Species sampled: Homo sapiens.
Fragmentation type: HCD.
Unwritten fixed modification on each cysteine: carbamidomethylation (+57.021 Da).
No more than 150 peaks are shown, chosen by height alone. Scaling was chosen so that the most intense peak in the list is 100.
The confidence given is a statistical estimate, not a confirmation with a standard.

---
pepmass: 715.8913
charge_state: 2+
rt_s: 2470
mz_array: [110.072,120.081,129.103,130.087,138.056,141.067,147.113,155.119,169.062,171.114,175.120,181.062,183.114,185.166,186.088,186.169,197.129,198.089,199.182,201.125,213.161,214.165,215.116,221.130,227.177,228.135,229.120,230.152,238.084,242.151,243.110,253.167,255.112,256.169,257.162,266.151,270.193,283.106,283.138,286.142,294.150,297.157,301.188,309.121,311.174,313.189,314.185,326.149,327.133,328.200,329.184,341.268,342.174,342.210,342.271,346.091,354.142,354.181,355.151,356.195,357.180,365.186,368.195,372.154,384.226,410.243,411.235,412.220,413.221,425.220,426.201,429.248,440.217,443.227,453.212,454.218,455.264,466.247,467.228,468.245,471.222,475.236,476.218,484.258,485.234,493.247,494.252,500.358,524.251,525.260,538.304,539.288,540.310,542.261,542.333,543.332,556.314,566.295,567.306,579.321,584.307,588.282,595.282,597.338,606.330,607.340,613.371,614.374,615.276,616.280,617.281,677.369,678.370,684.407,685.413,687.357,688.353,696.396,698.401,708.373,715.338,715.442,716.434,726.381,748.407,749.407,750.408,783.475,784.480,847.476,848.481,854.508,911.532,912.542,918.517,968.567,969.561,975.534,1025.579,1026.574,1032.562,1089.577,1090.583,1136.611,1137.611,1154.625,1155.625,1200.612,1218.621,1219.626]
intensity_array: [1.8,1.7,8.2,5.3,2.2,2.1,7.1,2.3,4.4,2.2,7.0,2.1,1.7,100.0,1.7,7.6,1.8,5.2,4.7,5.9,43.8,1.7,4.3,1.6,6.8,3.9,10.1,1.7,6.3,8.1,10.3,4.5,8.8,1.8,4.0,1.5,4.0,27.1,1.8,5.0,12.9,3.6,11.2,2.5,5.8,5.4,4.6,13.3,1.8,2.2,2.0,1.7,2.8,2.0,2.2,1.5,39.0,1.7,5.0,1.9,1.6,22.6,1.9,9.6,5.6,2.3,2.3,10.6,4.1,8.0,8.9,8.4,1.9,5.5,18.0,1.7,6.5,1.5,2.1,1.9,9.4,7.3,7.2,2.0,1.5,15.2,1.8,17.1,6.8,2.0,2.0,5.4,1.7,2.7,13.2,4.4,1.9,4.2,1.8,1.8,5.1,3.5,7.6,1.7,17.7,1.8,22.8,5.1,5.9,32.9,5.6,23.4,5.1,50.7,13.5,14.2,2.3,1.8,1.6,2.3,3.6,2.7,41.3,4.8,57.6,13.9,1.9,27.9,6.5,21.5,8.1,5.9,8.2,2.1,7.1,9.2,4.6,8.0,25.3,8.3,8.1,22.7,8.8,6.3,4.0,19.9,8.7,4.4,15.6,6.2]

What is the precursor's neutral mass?
Neutral mass: 1429.768 Da; formula: (m/z − 1.00728) × 2.

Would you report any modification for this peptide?
Yes. On the peptide: oxidation on M14.

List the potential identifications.
1. IVEGGGAVAALQAM[Oxidation]K	very high, 99%

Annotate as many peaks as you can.
ion	m/z
y1-18	129.103
y1-17	130.087
y1	147.113
a2	185.166
int. GGA	186.088
a2+i	186.169
b2	213.161
b2+i	214.165
int. GAV	228.135
y2-64	230.152
int. AVA	242.151
int. GGGA	243.110
int. AAL	256.169
int. VEG	286.142
y2	294.150
y3-64	301.188
int. ALQ	313.189
y3	365.186
int. AALQ	384.226
y4-64	429.248
y4-18	475.236
y4-17	476.218
y4	493.247
y4+i	494.252
y5-64	542.333
y5-64+i	543.332
a7	556.314
b7-18	566.295
b7	584.307
y5	606.330
y6-64	613.371
y6-64+i	614.374
y6	677.369
y6+i	678.370
y7-64	684.407
y7-64+i	685.413
y7	748.407
y7+i	749.407
y7+2i	750.408
y8-64	783.475
y8-64+i	784.480
y8	847.476
y8+i	848.481
y9-64	854.508
y10-64	911.532
y10-64+i	912.542
y9	918.517
y10	975.534
y12-64	1025.579
y12-64+i	1026.574
y11	1032.562
y12	1089.577
y12+i	1090.583
y13-64	1154.625
y13-64+i	1155.625
y13-18	1200.612
y13	1218.621
y13+i	1219.626

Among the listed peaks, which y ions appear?
y1, y2, y3, y4, y5, y6, y7, y8, y9, y10, y11, y12 and y13.